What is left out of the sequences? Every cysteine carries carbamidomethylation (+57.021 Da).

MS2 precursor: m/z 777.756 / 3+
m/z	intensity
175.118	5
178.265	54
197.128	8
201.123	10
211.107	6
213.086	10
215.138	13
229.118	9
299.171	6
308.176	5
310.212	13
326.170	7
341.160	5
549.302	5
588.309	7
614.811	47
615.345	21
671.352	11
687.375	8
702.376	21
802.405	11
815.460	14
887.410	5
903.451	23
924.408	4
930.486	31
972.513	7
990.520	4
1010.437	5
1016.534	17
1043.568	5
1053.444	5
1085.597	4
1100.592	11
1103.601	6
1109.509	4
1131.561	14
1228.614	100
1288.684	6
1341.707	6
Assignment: EVLPEHVSVLQGIDLSPEITR
Match confidence: almost certain
Other contenders: none
Chemical formula: C103H171N27O34 | Explained intensity: 33% | Source protein: EPM2A interacting protein 1 (EPM2AIP1, A0A096N9X5)
Identified fragments:
- 175.118: y1 +R
- 615.345: y5
- 308.176: y5^2
- 702.376: y6 +S
- 815.460: y7 +L
- 930.486: y8 +D
- 1043.568: y9 +I
- 1100.592: y10 +G
- 229.118: b2 +EV
- 990.520: b9
- 1103.601: b10 +L
- 1288.684: b12 +QG
- 299.171: y5-H2O^2
- 211.107: b2-H2O
- 972.513: b9-H2O
- 1085.597: b10-H2O
- 201.123: a2
- 310.212: int. VLP
Apparently also in the isolation window: ITIPDLTDVNAIDR, charge 2, m/z 778.42; its peaks: b2 215.138, y5 588.309, y6 687.375, y7 802.405, y8 903.451, y9 1016.534, y10 1131.561, y11 1228.614

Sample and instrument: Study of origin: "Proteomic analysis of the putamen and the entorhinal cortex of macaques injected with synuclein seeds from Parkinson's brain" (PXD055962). Experimental condition: organism: Papio (baboon). Protease for the digest: trypsin. Instrument and fragmentation method: Orbitrap Fusion Lumos, HCD.